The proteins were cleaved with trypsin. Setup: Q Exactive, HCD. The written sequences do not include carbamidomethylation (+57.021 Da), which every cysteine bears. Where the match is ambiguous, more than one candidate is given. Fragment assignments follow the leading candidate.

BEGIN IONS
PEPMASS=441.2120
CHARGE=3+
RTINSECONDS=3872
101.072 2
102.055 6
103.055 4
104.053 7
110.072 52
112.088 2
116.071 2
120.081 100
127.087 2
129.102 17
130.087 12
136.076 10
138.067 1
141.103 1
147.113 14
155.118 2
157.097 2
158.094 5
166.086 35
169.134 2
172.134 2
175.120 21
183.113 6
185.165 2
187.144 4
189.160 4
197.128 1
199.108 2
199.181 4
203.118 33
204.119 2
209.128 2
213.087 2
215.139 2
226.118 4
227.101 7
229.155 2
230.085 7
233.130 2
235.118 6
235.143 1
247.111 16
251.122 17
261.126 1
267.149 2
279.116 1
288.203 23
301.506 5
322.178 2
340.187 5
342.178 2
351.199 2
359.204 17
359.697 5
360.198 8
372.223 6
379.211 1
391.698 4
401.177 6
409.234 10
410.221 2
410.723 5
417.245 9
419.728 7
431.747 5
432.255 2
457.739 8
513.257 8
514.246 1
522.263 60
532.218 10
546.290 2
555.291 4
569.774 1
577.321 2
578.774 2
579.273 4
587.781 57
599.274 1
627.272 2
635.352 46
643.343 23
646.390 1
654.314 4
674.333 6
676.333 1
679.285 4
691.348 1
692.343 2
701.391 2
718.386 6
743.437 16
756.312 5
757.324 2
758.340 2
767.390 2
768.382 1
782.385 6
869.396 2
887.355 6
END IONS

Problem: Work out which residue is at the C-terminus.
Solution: Arginine, i.e. R.

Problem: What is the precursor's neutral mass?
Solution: 1320.614 Da, where the mass equals 3 times (m/z − 1.00728).

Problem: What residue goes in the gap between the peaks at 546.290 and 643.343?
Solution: For a gap of 97.053, the match is proline (P), with residue mass 97.053.

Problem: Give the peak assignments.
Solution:
mz,ion
175.120,y1 +R
288.203,y2 +L
417.245,y3 +E
209.128,y3++
546.290,y4 +E
643.343,y5 +P
322.178,y5++
457.739,y7++ +RD
522.263,y8++ +E
587.781,y9++ +M
279.116,b2 +FM
679.285,b5 +ERD
158.094,y1-NH3
513.257,y8-H2O++
578.774,y9-H2O++
579.273,y9-NH3++
758.340,b6-H2O
251.122,a2
199.108,int(PE-CO)
213.087,int(DP)
227.101,int(PE)
401.177,int(ERD)
532.218,int(MERD)
102.055,immonium E
104.053,immonium M
112.088,immonium R-NH3
120.081,immonium F

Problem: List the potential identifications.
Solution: FMERDPEELR (99%)

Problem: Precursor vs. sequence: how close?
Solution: The error is +0.7 ppm relative to the theoretical m/z of 441.2117.

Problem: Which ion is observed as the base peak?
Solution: The signal at m/z 120.081 is annotated immonium F: the immonium ion of phenylalanine.

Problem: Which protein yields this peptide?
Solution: Ubiquitin carboxyl-terminal hydrolase (UCHL3, A0A8V0X8W4, Gallus gallus), residues 282 to 291; number of other genes with the same peptide: 1.

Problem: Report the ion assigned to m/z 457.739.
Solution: Peak at m/z 457.739, assigned y7++: the last 7 residues (RDPEELR), charge 2+.